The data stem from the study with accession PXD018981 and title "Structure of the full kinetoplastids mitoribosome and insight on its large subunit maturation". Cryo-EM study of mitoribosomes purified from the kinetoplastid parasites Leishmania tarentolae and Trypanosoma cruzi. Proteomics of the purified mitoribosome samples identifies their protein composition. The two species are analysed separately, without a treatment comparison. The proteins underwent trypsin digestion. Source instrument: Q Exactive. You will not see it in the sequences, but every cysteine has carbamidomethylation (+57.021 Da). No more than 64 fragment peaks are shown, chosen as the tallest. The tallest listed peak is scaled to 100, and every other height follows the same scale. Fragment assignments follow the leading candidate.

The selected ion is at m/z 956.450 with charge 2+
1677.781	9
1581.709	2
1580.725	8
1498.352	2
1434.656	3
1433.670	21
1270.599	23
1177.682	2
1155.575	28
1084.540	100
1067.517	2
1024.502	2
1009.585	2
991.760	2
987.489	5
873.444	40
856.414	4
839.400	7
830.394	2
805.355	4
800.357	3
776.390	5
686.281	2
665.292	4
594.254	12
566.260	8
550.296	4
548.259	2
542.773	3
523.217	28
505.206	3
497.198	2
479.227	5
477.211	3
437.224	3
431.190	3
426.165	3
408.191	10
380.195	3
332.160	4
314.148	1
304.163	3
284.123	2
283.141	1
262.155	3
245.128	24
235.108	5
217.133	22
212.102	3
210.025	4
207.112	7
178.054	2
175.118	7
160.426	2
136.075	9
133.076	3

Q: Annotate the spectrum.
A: y1 (175.118) | y2 (304.163) | y4 (550.296) | y6 (776.390) | y7 (873.444) | y8 (987.489) | y9 (1084.540) | y9^2 (542.773) | y10 (1155.575) | y11 (1270.599) | y12 (1433.670) | y13 (1580.725) | y14 (1677.781) | y14^2 (839.400) | b2 (235.108) | b3 (332.160) | b4 (479.227) | y7-NH3 (856.414) | y9-NH3 (1067.517) | y14-H2O^2 (830.394) | b3-H2O (314.148) | a2 (207.112) | internal PN (212.102) | internal PF-CO (217.133) | internal PF (245.128) | internal APN (283.141) | internal DAP (284.123) | internal YPF (408.191) | internal FYD (426.165) | internal FYDA (497.198) | internal PFYD (523.217) | internal PFYDA (594.254) | imm Y (136.075)

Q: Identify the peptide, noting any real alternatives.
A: AYPFYDAPNPPEFVER
Confidence: 99%
Alternatives: n/a